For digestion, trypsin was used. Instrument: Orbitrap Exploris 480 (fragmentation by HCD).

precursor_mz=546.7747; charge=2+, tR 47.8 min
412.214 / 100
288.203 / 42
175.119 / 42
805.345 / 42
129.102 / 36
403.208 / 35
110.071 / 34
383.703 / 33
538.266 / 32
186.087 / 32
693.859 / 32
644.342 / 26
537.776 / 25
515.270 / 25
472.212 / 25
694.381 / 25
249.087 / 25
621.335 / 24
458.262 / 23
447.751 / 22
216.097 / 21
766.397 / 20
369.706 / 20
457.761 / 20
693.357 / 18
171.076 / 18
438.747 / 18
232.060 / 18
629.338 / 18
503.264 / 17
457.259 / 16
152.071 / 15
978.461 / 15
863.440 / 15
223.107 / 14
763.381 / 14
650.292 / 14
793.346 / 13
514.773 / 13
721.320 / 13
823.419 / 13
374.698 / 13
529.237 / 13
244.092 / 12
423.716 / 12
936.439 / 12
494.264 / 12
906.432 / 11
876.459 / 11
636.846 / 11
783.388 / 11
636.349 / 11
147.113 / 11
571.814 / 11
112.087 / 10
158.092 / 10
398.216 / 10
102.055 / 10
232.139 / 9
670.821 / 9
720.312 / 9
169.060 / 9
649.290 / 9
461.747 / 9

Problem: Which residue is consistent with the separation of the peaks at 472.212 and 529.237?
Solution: The spacing comes out at 57.025. That corresponds to glycine (G), residue mass 57.021.

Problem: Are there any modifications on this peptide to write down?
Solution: No, none to report.

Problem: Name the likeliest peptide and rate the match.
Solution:
1. RAEDGFELR (almost certain, 99%)

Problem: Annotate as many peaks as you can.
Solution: 102.055 is imm(E) | 112.087 is imm(R-NH3) | 158.092 is y1-NH3 | 175.119 is y1 | 288.203 is y2 | 472.212 is b4 | 529.237 is b5 | 537.776 is parent-H2O 2+ | 538.266 is parent-NH3 2+ | 621.335 is y5 | 805.345 is b7 | 936.439 is y8

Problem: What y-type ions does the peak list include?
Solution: y1, y2, y5 and y8.